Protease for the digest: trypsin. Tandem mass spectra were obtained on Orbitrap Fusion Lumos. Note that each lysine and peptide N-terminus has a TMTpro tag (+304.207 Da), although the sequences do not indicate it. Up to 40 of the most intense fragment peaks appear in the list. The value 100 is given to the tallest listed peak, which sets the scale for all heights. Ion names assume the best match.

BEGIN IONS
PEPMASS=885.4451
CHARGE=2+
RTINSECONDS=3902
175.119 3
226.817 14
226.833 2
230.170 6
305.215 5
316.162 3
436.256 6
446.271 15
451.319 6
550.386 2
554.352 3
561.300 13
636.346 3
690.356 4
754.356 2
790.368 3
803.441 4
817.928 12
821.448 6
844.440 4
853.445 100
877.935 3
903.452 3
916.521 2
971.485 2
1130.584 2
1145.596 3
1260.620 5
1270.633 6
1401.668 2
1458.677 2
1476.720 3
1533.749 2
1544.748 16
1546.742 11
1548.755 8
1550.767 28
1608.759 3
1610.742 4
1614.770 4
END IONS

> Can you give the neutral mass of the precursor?
A neutral mass of 1768.876 Da follows from (m/z − 1.00728) × 2.

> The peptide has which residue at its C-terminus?
Arginine [R].

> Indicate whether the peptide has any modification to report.
Yes, modified as follows: oxidation on M3.

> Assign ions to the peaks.
175.119 (y1); 305.215 (cleaved tag); 316.162 (y3-NH3); 436.256 (b1); 446.271 (y4); 561.300 (y5); 690.356 (b4-CH4SO); 754.356 (b4); 790.368 (y7); 803.441 (b5-CH4SO); 853.445 (precursor-CH4SO++); 903.452 (y8); 916.521 (b6-CH4SO); 1130.584 (y10); 1145.596 (b8-CH4SO); 1260.620 (b9-CH4SO); 1270.633 (y12-CH4SO)

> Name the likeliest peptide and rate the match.
MGM(ox)NIINDDITGR (very likely)

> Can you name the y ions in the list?
y1, y4, y5, y7, y8 and y10.

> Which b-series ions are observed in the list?
b1 and b4.

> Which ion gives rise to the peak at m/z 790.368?
m/z 790.368: y7, the last 7 residues (NDDITGR), charge 1+.

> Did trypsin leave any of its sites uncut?
There are none.